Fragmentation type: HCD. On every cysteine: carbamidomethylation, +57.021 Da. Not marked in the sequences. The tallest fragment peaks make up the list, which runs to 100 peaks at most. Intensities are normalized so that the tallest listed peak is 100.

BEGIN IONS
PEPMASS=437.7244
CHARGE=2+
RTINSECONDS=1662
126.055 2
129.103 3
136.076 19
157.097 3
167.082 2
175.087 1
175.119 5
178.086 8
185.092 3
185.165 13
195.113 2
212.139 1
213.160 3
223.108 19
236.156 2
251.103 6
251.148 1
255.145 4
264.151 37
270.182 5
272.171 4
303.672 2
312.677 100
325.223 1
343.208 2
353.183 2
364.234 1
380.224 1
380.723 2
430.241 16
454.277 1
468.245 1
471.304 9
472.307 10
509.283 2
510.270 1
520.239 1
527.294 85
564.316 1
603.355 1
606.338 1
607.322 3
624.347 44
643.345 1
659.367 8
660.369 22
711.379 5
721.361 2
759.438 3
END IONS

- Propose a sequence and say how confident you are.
  YSPPSAPR 99%

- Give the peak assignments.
  y(1) at 175.119; y(2) at 272.171; y(3) at 343.208; y(4) at 430.241; y(5) at 527.294; y(5) 2+ at 264.151; y(6) at 624.347; y(6) 2+ at 312.677; y(7) at 711.379; b(2) at 251.103; y(2)-NH3 at 255.145; y(5)-H2O at 509.283; y(5)-NH3 at 510.270; y(6)-H2O at 606.338; y(6)-NH3 at 607.322; y(6)-H2O 2+ at 303.672; a(2) at 223.108; internal-SP-CO at 157.097; internal-SP-H2O at 167.082; internal-SP at 185.092; internal-PP at 195.113; internal-PPSA at 353.183; imm. Y at 136.076

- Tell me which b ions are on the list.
  b2.

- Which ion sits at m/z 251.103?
  m/z 251.103 is identified as b(2), representing the first 2 residues (YS), charge 1+.

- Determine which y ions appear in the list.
  y1, y2, y3, y4, y5, y6 and y7.

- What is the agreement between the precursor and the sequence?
  From the calculated m/z, 437.7245, an error of -0.3 ppm follows.